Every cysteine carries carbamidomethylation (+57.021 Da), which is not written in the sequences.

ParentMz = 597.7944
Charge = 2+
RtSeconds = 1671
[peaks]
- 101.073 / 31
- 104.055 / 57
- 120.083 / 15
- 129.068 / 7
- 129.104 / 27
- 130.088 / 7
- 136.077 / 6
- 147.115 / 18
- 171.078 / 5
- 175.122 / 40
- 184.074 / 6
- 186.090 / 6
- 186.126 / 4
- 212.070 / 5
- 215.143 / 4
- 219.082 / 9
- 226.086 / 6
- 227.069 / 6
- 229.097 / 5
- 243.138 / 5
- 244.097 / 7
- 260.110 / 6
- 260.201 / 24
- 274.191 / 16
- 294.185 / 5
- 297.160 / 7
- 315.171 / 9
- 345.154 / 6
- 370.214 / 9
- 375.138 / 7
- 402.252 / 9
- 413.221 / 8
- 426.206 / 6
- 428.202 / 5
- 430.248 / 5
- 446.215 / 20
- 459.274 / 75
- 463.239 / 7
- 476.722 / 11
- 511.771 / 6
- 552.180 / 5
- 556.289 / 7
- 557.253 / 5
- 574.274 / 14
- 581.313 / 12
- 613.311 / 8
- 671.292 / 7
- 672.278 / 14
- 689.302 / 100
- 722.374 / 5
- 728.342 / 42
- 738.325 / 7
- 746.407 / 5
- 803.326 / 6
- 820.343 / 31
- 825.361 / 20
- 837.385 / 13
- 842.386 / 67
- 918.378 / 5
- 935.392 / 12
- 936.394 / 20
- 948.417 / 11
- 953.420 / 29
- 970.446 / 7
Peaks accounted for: 120.083 -> immonium F | 129.104 -> y1-H2O | 130.088 -> y1-NH3 | 147.115 -> y1 | 260.201 -> y2 | 345.154 -> b6-NH3++ | 511.771 -> y8++ | 746.407 -> y6 | 803.326 -> b7-NH3 | 820.343 -> b7 | 918.378 -> b8-NH3 | 935.392 -> b8
Peptide candidates:
1. GDFEKENDIK 90%
Precursor neutral mass: 1193.574 Da

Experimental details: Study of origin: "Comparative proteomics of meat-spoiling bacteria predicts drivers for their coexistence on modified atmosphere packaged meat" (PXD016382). The sample: material: bacterial cells; medium: meat simulation medium; time: exponential growth phase. The peptides come from proteins digested with trypsin. Spectra from Q Exactive HF-X, fragmentation method HCD.